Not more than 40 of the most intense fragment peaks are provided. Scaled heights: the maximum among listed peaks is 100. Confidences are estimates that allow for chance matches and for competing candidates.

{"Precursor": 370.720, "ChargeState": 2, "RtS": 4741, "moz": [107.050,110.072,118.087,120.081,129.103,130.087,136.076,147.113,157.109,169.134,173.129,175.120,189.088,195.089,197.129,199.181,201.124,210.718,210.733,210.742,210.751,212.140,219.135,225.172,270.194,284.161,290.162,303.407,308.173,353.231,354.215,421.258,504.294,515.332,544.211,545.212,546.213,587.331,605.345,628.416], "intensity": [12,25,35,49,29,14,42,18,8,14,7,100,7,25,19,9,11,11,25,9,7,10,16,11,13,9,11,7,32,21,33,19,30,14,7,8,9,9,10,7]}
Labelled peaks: 118.087 y1 +V | 219.135 y2 +T | 195.089 b2 +HG | 308.173 b3 +L | 421.258 b4 +L | 201.124 y2-H2O | 290.162 b3-H2O | 504.294 b5-H2O | 605.345 b6-H2O | 110.072 imm H
Possible peptides:
1) HGLLTTV, 0.98
Modifications: none | Intensity explained: 29% | Cleavages seen: 5 of 6 | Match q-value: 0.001 | Observed mass: 739.425 Da | Residues whose order the peaks leave open: H1-G2

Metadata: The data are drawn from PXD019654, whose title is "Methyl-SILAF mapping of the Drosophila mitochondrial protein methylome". The biological material was derived from Drosophila melanogaster. Digestion protease: trypsin. Fragmentation was done with HCD.